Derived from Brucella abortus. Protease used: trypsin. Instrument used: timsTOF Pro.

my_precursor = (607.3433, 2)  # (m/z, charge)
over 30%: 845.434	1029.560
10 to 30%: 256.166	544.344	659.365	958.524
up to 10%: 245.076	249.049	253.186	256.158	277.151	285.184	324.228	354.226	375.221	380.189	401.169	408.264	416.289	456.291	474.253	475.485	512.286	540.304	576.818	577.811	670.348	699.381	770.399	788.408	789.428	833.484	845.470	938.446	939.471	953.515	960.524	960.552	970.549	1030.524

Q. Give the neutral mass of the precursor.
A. A neutral mass of 1212.672 Da follows from (m/z − 1.00728) × 2.

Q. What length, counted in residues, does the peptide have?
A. The peptide has 12 residues.

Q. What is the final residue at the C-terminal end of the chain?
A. Lysine, i.e. K.

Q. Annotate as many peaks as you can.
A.
m/z 416.289: y4
m/z 544.344: y5 +Q
m/z 659.365: y6 +D
m/z 788.408: y7 +E
m/z 845.434: y8 +G
m/z 958.524: y9 +L
m/z 1029.560: y10 +A
m/z 256.166: b3 +AIA
m/z 670.348: b7
m/z 770.399: y7-H2O
m/z 408.264: b5-H2O
m/z 245.076: int(ED)

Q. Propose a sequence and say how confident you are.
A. AIALGEDQGLVK (confident)

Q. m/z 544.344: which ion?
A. The ion observed at m/z 544.344 is y5. It represents the last 5 residues (QGLVK), charge 1+.